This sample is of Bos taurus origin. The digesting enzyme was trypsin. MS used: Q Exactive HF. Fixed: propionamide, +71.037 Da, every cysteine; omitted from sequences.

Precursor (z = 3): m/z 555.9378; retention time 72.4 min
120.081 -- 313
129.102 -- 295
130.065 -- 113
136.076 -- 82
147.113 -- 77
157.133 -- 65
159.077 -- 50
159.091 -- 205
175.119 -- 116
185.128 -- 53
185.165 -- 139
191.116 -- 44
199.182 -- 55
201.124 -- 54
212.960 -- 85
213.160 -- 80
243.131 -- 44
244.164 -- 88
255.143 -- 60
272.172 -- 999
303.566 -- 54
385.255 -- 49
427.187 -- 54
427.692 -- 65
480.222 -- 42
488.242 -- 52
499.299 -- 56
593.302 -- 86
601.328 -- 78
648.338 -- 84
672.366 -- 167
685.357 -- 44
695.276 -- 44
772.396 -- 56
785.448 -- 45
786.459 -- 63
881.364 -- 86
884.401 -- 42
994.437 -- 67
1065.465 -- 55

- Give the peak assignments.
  {"imm Y": 136.076, "internal-LA-CO": 157.133, "imm W": 159.091, "y1": 175.119, "internal-LA": 185.128, "y2-NH3": 255.143, "y2": 272.172, "y4": 488.242, "y5": 601.328, "y6": 672.366, "b5": 695.276, "y7": 785.448, "b6": 881.364, "b7": 994.437, "b8": 1065.465}

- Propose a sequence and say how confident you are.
  KYDNCWLALTDPR
Confidence in the match: 99%
Likely interfering peptide: DHINLPGFSGENPLR (3+), giving y3 385.255, b4 480.222, y4 499.299, b5 593.302, y6 685.357, y7 772.396